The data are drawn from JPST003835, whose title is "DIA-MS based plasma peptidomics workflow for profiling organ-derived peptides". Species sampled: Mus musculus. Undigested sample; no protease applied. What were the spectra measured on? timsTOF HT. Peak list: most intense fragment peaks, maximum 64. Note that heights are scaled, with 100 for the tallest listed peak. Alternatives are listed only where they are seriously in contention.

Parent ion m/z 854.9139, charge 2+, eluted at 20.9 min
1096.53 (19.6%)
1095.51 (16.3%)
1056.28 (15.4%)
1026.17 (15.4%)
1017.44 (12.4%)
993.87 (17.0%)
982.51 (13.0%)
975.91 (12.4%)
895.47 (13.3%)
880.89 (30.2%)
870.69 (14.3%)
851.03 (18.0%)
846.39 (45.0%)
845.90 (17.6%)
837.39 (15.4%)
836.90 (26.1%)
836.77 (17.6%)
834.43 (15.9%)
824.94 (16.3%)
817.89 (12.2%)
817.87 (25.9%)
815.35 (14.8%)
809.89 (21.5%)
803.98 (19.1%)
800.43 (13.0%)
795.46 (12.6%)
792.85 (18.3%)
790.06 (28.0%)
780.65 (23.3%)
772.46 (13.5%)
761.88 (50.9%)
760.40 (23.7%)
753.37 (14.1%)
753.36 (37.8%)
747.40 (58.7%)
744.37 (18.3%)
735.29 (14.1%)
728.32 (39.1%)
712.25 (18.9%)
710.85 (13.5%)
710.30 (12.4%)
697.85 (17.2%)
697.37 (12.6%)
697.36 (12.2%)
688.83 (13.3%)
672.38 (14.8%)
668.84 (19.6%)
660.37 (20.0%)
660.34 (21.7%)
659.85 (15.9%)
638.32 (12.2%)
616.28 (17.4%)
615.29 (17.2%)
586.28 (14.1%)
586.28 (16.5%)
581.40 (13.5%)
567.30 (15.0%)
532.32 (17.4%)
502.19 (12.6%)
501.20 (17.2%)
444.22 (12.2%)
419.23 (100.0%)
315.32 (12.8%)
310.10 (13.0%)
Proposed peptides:
1. GEEGQLNSFSQLKSQG (prob. 0.99)
Modified residues: none
Chemical formula: C71H113N21O28
Precursor error: +4.0 ppm
Explained intensity: 42%
Labelled peaks: 419.23 y4 | 501.20 b5 | 532.32 y5 | 659.85 y12-H2O^2+ | 660.34 y12-NH3^2+ | 660.37 y6 | 668.84 y12^2+ | 688.83 y13-NH3^2+ | 697.36 y13^2+ | 710.30 b7-H2O | 728.32 b7 | 744.37 b14-H2O^2+ | 747.40 y7 | 753.36 b14^2+ | 761.88 y14^2+ | 815.35 b8 | 817.89 y15-NH3^2+ | 845.90 prec-H2O^2+ | 846.39 prec-NH3^2+